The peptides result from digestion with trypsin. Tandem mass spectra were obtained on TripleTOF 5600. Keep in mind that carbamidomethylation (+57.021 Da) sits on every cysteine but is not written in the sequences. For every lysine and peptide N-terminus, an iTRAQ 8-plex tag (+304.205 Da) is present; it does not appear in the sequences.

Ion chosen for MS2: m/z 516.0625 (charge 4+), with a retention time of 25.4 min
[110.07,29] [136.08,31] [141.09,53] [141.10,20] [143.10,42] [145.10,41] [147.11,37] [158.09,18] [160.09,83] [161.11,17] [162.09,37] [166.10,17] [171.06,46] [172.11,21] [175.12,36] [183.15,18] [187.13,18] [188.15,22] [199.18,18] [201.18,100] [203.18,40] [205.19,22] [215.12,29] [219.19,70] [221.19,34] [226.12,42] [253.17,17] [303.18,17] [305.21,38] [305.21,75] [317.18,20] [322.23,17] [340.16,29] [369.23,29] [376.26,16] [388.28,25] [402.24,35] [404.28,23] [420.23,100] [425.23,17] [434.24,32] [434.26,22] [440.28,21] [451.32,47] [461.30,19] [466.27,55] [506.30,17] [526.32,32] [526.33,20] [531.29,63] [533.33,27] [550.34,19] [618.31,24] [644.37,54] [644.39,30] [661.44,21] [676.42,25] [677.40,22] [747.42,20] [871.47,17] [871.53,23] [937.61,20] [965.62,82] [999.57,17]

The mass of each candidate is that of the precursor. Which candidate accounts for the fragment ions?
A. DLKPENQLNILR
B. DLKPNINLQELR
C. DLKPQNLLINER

DLKPQNLLINER, listed as C. Count the b and y ions that match: 5 for A, 5 for B and 7 for C.

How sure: very strong
Interpreted peaks:
175.12 y1
531.29 y4
644.37 y5
999.57 y8
420.23 b1
533.33 b2
965.62 b3
937.61 a3